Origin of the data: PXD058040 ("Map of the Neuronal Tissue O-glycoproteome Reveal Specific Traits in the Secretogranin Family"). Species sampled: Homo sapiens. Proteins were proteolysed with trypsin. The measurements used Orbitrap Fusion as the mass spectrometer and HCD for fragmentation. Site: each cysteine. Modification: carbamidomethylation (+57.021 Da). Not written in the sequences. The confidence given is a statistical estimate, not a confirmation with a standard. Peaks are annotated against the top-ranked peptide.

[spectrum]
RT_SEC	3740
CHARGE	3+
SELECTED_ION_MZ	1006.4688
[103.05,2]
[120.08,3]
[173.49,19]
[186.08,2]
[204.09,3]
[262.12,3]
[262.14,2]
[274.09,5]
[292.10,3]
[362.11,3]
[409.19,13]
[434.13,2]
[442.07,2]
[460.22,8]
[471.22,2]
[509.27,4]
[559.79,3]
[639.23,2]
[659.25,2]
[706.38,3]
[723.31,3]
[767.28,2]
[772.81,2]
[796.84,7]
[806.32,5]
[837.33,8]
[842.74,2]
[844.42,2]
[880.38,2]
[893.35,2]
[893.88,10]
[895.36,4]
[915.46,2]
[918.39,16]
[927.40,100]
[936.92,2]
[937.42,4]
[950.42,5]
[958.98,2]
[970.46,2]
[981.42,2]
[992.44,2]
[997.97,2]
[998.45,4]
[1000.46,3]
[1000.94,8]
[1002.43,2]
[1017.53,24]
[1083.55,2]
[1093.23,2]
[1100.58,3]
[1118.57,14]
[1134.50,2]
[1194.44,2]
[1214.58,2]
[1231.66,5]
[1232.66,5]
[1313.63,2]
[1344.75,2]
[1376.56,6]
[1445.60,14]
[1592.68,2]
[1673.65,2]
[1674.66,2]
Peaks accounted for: 262.14 y2, 706.38 y6, 1017.53 y9, 509.27 y9^2, 1118.57 y10, 559.79 y10^2, 1231.66 y11, 1344.75 y12, 434.13 b4, 659.25 b6, 806.32 b7, 893.35 b8, 1134.50 b10, 1673.65 b14, 1100.58 y10-H2O, 1000.46 precursor-H2O^3, 460.22 internal SPQF, 120.08 imm(F), 1232.66 y11 13C, 1674.66 b14 13C
Putative peptide: ADCSPQFSQICSYEIITPDVPFTVDK - good
PTMs: only the fixed ones
Molecular formula: C133H201N31O45S2
Intensity explained: 25%
Bonds covered: 11 of 25
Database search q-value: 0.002
Observed mass: 3016.385 Da
Residues the ladder does not order: A1-S4, P5-Q6, Q9-I10, C11-E14, P18-V20, P21-V24, D25-K26